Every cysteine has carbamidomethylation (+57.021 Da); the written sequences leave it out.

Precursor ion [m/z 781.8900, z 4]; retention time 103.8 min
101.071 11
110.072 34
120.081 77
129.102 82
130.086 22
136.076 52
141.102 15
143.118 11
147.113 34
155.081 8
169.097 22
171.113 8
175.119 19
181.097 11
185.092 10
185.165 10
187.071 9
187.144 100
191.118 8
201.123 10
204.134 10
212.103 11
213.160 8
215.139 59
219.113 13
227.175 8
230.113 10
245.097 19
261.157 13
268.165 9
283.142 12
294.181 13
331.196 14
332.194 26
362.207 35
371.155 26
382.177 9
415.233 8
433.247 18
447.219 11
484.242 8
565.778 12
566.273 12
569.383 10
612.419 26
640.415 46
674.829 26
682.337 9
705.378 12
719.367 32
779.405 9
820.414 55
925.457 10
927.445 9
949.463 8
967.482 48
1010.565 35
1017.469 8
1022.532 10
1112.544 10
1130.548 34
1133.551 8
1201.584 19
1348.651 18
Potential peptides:
1) EEFHRAVEQHNGKTIFAYFTGSKDAGGK: high
Elemental formula: C139H206N40O43
Precursor error: +4.7 ppm
Share of listed intensity explained: 67%
Source protein: Thioredoxin domain-containing protein 17 (TXNDC17, Q9BRA2)
Residues whose order the peaks leave open: E1-I15, G21-K23
Marked peaks: 101.071 Imm-Q, 110.072 Imm-H, 120.081 Imm-F, 129.102 y1-H2O, 130.086 y1-NH3, 136.076 Imm-Y, 143.118 int AV-CO, 147.113 y1, 171.113 int AV, 187.071 int DA, 187.144 int TI-CO, 191.118 int FA-CO, 204.134 y2, 215.139 int TI, 219.113 int FA, 261.157 y3, 332.194 y4, 362.207 int TIF, 382.177 int FAY, 433.247 int TIFA, 447.219 y5, 484.242 y10 2+, 565.778 y11 2+, 674.829 y13 2+, 719.367 y8, 820.414 y9, 967.482 y10, 1112.544 y11-H2O, 1130.548 y11, 1201.584 y12, 1348.651 y13

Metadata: The sample was sourced from Homo sapiens. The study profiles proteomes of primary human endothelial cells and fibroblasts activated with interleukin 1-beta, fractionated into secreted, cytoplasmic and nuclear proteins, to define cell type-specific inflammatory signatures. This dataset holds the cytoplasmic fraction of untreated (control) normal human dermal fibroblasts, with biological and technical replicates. Cells fractionated into secreted, cytoplasmic and nuclear fractions; proteins digested for bottom-up data-dependent LC-MS/MS on a Q Exactive Orbitrap; MaxQuant label-free quantification. Experimental condition: material: primary fibroblasts; treatment: untreated control; extract: cytoplasmic fraction; method: LC-MS/MS data-dependent, Q Exactive, label-free. MS2 fragmentation method: HCD.